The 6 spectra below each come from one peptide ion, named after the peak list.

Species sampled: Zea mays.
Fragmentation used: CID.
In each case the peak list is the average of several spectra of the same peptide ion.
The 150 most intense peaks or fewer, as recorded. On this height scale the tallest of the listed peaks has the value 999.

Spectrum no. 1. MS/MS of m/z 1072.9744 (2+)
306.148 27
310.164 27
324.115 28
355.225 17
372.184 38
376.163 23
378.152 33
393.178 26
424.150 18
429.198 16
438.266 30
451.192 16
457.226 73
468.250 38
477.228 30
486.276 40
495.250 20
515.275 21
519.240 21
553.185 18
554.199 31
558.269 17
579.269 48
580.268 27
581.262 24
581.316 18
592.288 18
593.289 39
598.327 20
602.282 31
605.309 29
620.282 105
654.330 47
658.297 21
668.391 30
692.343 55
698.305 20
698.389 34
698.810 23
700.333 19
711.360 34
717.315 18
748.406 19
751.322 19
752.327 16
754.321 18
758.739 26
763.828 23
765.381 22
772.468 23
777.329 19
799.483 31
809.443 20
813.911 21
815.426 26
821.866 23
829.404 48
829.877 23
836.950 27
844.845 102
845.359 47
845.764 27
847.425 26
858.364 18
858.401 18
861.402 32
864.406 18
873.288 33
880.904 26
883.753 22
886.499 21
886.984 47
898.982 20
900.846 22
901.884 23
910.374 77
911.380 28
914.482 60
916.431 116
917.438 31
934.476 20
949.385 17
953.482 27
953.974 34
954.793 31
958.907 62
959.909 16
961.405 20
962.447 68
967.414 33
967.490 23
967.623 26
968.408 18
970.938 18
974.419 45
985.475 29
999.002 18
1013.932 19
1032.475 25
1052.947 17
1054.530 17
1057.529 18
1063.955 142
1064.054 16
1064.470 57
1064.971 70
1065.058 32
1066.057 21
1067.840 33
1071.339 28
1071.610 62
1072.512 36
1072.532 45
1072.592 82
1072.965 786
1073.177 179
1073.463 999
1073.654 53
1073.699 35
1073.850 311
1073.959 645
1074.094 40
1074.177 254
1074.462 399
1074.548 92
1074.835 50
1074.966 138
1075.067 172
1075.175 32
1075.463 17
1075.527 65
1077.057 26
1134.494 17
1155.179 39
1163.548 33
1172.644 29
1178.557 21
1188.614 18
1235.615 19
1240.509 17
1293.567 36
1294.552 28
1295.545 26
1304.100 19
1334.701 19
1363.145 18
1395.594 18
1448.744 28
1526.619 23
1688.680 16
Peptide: EVVEYMTDFDSHLWSMR 0.99
PTMs: none | Molecular formula: C95H137N23O30S2 | Cleavages seen: 12 of 16
Peak annotations: [(306.15, "y2+"), (310.16, "b3-H2O+"), (376.16, "y3-NH3+"), (393.18, "y3+"), (424.15, "int(EYM)"), (457.23, "b4+"), (579.27, "y4+"), (580.27, "y4+ iso1"), (581.26, "y9-NH3++"), (592.29, "a5+"), (602.28, "b5-H2O+"), (620.28, "b5+"), (692.34, "y5+"), (751.32, "b6+"), (752.33, "b6+ iso1"), (754.32, "y12-H2O++"), (829.40, "y6+"), (844.85, "y13++"), (845.36, "y13++ iso1"), (900.85, "y14-NH3++"), (916.43, "y7+"), (917.44, "y7+ iso1"), (949.39, "b8-H2O+"), (958.91, "y15++"), (967.41, "b8+"), (968.41, "b8+ iso1"), (1063.96, "prec-H2O++"), (1064.47, "prec-NH3++"), (1064.97, "prec-NH3++ iso1"), (1072.97, "prec++"), (1073.46, "prec++ iso1"), (1178.56, "y9+"), (1293.57, "y10+"), (1294.55, "y10+ iso1"), (1295.55, "y10+ iso2"), (1688.68, "y13+")]

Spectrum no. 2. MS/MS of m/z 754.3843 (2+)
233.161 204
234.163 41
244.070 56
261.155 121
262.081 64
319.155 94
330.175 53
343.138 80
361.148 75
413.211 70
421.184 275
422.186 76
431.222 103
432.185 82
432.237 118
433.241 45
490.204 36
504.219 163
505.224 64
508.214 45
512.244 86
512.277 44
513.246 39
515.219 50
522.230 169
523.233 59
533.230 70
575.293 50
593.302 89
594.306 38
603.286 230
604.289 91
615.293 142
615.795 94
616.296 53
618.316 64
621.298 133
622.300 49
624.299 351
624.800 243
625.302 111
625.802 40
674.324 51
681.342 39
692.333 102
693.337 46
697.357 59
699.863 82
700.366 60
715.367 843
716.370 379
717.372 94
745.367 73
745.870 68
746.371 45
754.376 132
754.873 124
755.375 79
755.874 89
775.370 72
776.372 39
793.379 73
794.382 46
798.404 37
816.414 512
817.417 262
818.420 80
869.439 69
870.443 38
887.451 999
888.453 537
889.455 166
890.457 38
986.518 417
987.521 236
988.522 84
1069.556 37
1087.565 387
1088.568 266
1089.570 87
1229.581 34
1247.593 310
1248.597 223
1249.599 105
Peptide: FIC[Carbamidomethyl]TVATPWLDGK 0.99
PTMs: carbamidomethylation on C3 | Molecular formula: C70H106N16O19S | Cleavages seen: 9 of 12
Peak annotations: [(233.16, "a2+"), (234.16, "a2+ iso1"), (244.07, "int(C[Carbamidomethyl]T-H2O)"), (261.16, "b2+"), (262.08, "int(C[Carbamidomethyl]T)"), (319.16, "y3+"), (343.14, "int(C[Carbamidomethyl]TV-H2O)"), (361.15, "int(C[Carbamidomethyl]TV)"), (421.18, "b3+"), (422.19, "b3+ iso1"), (432.19, "int(C[Carbamidomethyl]TVA)"), (432.24, "y4+"), (433.24, "y4+ iso1"), (504.22, "b4-H2O+"), (505.22, "b4-H2O+ iso1"), (512.24, "int(PWLD)"), (513.25, "int(PWLD) iso1"), (522.23, "b4+"), (523.23, "b4+ iso1"), (593.30, "a5+"), (594.31, "a5+ iso1"), (603.29, "b5-H2O+"), (604.29, "b5-H2O+ iso1"), (615.29, "y11-H2O++"), (615.80, "y11-H2O++ iso1"), (616.30, "y11-H2O++ iso2"), (618.32, "y5+"), (621.30, "b5+"), (622.30, "b5+ iso1"), (624.30, "y11++"), (624.80, "y11++ iso1"), (625.30, "y11++ iso2"), (625.80, "y11++ iso3"), (674.32, "b6-H2O+"), (692.33, "b6+"), (693.34, "b6+ iso1"), (697.36, "y6-H2O+"), (715.37, "y6+"), (716.37, "y6+ iso1"), (717.37, "y6+ iso2"), (745.37, "prec-H2O++"), (745.87, "prec-H2O++ iso1"), (746.37, "prec-H2O++ iso2"), (754.38, "prec++"), (754.87, "prec++ iso1"), (755.38, "prec++ iso2"), (755.87, "prec++ iso3"), (775.37, "b7-H2O+"), (776.37, "b7-H2O+ iso1"), (793.38, "b7+"), (794.38, "b7+ iso1"), (798.40, "y7-H2O+"), (816.41, "y7+"), (817.42, "y7+ iso1"), (818.42, "y7+ iso2"), (869.44, "y8-H2O+"), (870.44, "y8-H2O+ iso1"), (887.45, "y8+"), (888.45, "y8+ iso1"), (889.46, "y8+ iso2"), (890.46, "y8+ iso3"), (986.52, "y9+"), (987.52, "y9+ iso1"), (988.52, "y9+ iso2"), (1069.56, "y10-H2O+"), (1087.57, "y10+"), (1088.57, "y10+ iso1"), (1089.57, "y10+ iso2"), (1229.58, "y11-H2O+"), (1247.59, "y11+"), (1248.60, "y11+ iso1"), (1249.60, "y11+ iso2")]

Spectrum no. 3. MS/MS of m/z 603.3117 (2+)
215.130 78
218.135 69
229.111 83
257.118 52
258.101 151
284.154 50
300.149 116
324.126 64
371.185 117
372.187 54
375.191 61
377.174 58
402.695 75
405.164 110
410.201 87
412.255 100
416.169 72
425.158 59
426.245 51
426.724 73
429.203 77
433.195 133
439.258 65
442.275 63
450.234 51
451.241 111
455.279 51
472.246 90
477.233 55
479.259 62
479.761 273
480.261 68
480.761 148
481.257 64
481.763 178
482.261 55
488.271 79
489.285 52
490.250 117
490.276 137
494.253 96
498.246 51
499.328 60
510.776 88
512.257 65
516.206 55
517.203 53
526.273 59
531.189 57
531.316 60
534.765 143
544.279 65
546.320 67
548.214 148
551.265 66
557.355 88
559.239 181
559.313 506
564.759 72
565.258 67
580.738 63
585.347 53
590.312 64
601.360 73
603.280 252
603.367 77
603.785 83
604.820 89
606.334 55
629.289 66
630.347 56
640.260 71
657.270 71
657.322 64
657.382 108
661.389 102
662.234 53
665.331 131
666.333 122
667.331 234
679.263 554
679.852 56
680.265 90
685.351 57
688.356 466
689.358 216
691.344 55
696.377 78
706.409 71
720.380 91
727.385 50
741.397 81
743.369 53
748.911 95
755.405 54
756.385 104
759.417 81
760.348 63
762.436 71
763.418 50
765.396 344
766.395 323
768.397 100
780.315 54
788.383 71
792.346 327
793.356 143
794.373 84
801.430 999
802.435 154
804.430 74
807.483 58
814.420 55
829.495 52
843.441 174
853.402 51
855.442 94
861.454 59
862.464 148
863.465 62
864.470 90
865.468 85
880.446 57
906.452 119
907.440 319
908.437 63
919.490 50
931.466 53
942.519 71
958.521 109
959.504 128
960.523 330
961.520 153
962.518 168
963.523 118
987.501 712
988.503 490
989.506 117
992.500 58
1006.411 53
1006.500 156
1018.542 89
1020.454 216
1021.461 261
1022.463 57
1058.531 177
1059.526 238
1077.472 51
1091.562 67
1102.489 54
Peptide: FAGELEALAER 0.99
PTMs: none | Molecular formula: C53H84N14O18 | Cleavages seen: 7 of 10
Peak annotations: [(258.10, "int(AGE)"), (300.15, "int(GEL)"), (371.19, "int(AGEL)"), (372.19, "int(AGEL) iso1"), (375.19, "y3+"), (377.17, "a4+"), (405.16, "b4+"), (488.27, "y4+"), (494.25, "y9++"), (559.31, "y5+"), (629.29, "b6-H2O+"), (688.36, "y6+"), (689.36, "y6+ iso1"), (801.43, "y7+"), (802.44, "y7+ iso1"), (987.50, "y9+"), (988.50, "y9+ iso1"), (989.51, "y9+ iso2"), (1058.53, "y10+")]

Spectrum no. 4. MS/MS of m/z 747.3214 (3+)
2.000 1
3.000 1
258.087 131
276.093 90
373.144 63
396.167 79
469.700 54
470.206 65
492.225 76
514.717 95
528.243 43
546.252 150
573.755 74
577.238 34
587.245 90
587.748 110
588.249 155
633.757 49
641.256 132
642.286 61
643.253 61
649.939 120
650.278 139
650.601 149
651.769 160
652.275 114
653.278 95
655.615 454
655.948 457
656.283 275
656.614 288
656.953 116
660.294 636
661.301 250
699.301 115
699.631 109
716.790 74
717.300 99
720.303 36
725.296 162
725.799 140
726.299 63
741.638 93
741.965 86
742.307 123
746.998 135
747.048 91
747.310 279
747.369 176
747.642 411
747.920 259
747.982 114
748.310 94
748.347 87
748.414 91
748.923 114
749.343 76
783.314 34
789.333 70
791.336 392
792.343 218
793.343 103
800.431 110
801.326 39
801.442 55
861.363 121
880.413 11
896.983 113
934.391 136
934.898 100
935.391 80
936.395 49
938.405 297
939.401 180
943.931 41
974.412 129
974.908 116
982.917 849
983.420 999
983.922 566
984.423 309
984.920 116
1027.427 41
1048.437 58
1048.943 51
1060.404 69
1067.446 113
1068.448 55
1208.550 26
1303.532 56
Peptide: GSMPFGSHN[Deamidated]GSLEFMNEQNR 0.99
PTMs: deamidation on N9 | Molecular formula: C93H138N28O33S2 | Cleavages seen: 11 of 19
Peak annotations: [(258.09, "b3-H2O+"), (276.09, "b3+"), (373.14, "b4+"), (396.17, "y6++"), (469.70, "y7++"), (528.24, "y4-H2O+"), (546.25, "y4+"), (577.24, "b6+"), (587.25, "b12++"), (587.75, "b12++ iso1"), (588.25, "b12++ iso2"), (641.26, "int(PFGSHN[Deamidated])"), (642.29, "y5-H2O+"), (643.25, "b13-NH3++"), (651.77, "b13++"), (652.28, "b13++ iso1"), (655.62, "y17+++"), (655.95, "y17+++ iso1"), (656.28, "y17+++ iso2"), (656.61, "y17+++ iso3"), (660.29, "y5+"), (661.30, "y5+ iso1"), (699.30, "y18+++"), (699.63, "y18+++ iso1"), (716.79, "b14-NH3++"), (717.30, "b14-NH3++ iso1"), (720.30, "y12++"), (725.30, "b14++"), (725.80, "b14++ iso1"), (726.30, "b14++ iso2"), (741.64, "prec-NH3+++"), (741.97, "prec-NH3+++ iso1"), (742.31, "prec-NH3+++ iso2"), (747.31, "prec+++"), (747.64, "prec+++ iso1"), (747.98, "prec+++ iso2"), (748.31, "prec+++ iso3"), (783.31, "b8-H2O+"), (791.34, "y6+"), (792.34, "y6+ iso1"), (793.34, "y6+ iso2"), (801.33, "b8+"), (934.39, "y16++"), (934.90, "y16++ iso1"), (935.39, "y16++ iso2"), (938.41, "y7+"), (939.40, "y7+ iso1"), (974.41, "y17-NH3++"), (974.91, "y17-NH3++ iso1"), (982.92, "y17++"), (983.42, "y17++ iso1"), (983.92, "y17++ iso2"), (984.42, "y17++ iso3"), (1048.44, "y18++"), (1048.94, "y18++ iso1"), (1060.40, "b11+"), (1067.45, "y8+"), (1068.45, "y8+ iso1")]

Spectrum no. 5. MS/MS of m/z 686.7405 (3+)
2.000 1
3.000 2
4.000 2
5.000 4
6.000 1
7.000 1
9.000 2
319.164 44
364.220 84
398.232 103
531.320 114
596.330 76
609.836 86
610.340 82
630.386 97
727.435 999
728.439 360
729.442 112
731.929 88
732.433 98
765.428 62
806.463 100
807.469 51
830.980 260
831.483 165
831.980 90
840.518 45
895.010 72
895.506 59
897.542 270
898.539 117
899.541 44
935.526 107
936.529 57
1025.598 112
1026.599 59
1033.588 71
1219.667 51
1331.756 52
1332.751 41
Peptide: GIVQPTPIQVQGLPVVLSGR 0.99
PTMs: none | Molecular formula: C93H160N26O26 | Cleavages seen: 11 of 19
Peak annotations: [(319.16, "y3+"), (364.22, "y7++"), (398.23, "b4+"), (531.32, "y5+"), (596.33, "b6+"), (630.39, "y6+"), (727.44, "y7+"), (728.44, "y7+ iso1"), (729.44, "y7+ iso2"), (731.93, "y14++"), (732.43, "y14++ iso1"), (806.46, "b8+"), (807.47, "b8+ iso1"), (830.98, "y16++"), (831.48, "y16++ iso1"), (831.98, "y16++ iso2"), (840.52, "y8+"), (895.01, "y17++"), (895.51, "y17++ iso1"), (897.54, "y9+"), (898.54, "y9+ iso1"), (899.54, "y9+ iso2"), (935.53, "y18-H2O++"), (1025.60, "y10+"), (1026.60, "y10+ iso1"), (1033.59, "b10+"), (1331.76, "b13+"), (1332.75, "b13+ iso1")]

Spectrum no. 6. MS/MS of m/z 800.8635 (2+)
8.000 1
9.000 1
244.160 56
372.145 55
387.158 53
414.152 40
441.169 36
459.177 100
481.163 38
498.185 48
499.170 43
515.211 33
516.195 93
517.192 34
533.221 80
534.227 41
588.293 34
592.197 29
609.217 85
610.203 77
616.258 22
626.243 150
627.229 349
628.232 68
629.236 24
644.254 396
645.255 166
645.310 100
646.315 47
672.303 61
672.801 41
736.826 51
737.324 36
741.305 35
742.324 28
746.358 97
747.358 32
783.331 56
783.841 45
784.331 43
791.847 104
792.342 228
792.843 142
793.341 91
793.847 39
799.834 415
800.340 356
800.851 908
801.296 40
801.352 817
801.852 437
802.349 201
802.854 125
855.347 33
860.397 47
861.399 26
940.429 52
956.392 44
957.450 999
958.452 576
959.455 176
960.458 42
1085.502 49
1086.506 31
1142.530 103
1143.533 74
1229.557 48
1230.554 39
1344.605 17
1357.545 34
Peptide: GAENSGQPNTGSQEPK 0.99
PTMs: none | Molecular formula: C63H101N21O28 | Cleavages seen: 11 of 15
Peak annotations: [(244.16, "y2+"), (372.15, "b4+"), (387.16, "int(NSGQ)"), (441.17, "b5-H2O+"), (459.18, "b5+"), (498.19, "b6-H2O+"), (499.17, "b6-NH3+"), (516.20, "b6+"), (517.19, "b6+ iso1"), (588.29, "y5+"), (616.26, "a7+"), (626.24, "b7-H2O+"), (627.23, "b7-NH3+"), (628.23, "b7-NH3+ iso1"), (629.24, "b7-NH3+ iso2"), (644.25, "b7+"), (645.26, "b7+ iso1"), (645.31, "y6+"), (646.32, "y6+ iso1"), (672.30, "y13++"), (672.80, "y13++ iso1"), (736.83, "y14++"), (737.32, "y14++ iso1"), (741.31, "b8+"), (746.36, "y7+"), (747.36, "y7+ iso1"), (791.85, "prec-H2O++"), (792.34, "prec-NH3++"), (792.84, "prec-NH3++ iso1"), (793.34, "prec-NH3++ iso2"), (793.85, "prec-NH3++ iso3"), (800.85, "prec++"), (801.35, "prec++ iso1"), (801.85, "prec++ iso2"), (802.35, "prec++ iso3"), (855.35, "b9+"), (860.40, "y8+"), (861.40, "y8+ iso1"), (940.43, "y9-NH3+"), (956.39, "b10+"), (957.45, "y9+"), (958.45, "y9+ iso1"), (959.46, "y9+ iso2"), (960.46, "y9+ iso3"), (1085.50, "y10+"), (1086.51, "y10+ iso1"), (1142.53, "y11+"), (1143.53, "y11+ iso1"), (1229.56, "y12+"), (1230.55, "y12+ iso1"), (1357.55, "b14+")]